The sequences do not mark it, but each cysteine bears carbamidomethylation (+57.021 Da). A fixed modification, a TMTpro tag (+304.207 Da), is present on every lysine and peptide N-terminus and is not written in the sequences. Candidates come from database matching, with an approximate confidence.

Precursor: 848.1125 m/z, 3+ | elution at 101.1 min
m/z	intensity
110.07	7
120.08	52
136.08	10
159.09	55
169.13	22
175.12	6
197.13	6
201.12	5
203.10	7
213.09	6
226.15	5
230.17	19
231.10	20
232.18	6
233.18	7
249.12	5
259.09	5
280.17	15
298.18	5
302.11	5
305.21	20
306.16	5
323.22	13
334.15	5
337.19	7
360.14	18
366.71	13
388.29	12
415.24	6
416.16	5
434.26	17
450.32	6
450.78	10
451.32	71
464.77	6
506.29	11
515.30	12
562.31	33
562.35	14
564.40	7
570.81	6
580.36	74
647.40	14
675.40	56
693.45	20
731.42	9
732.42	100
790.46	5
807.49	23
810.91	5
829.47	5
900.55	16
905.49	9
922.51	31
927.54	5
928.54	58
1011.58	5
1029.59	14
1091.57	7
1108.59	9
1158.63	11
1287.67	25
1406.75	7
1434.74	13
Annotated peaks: y1 +K (451.32), y2 +E (580.36), y3 +L (693.45), y4 +N (807.49), y5 +D (922.51), y6 +W (1108.59), b1 +E (434.26), b2 +Q (562.31), b3 +L (675.40), b4 +G (732.42), b5 +P (829.47), b6 +V (928.54), b7 +T (1029.59), b8 +Q[+0.9840] (1158.63), b9 +E (1287.67), b10 +F (1434.74), y2-H2O (562.35), y4-NH3 (790.46), y5-NH3 (905.49), y6-NH3 (1091.57), b7-H2O (1011.58), a3 (647.40), a6 (900.55), a10 (1406.75), internal PV-CO (169.13), internal PV (197.13), internal VT (201.12), internal TQ[+0.9840]-CO (203.10), internal TQ[+0.9840]-H2O (213.09), internal TQ[+0.9840] (231.10), internal Q[+0.9840]E (259.09), internal PVT-H2O (280.17), internal PVT (298.18), internal WD (302.11), internal FW-CO (306.16), internal FW (334.15), internal TQ[+0.9840]E (360.14), internal WDN (416.16), immonium F (120.08), immonium W (159.09), cleaved tag (305.21)
Assignment: EQLGPVTQ[+0.9840]EFWDNLEK
Certainty: confident, 99%
Alternative assignments: none in contention
Modified residues: deamidation on Q8
Precursor mass error: -3.6 ppm
Bonds covered: 15 of 15

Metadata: Material from Homo sapiens was analysed. The protein sample was treated with trypsin for digestion. The measurements used Orbitrap Exploris 480 as the mass spectrometer and HCD for fragmentation.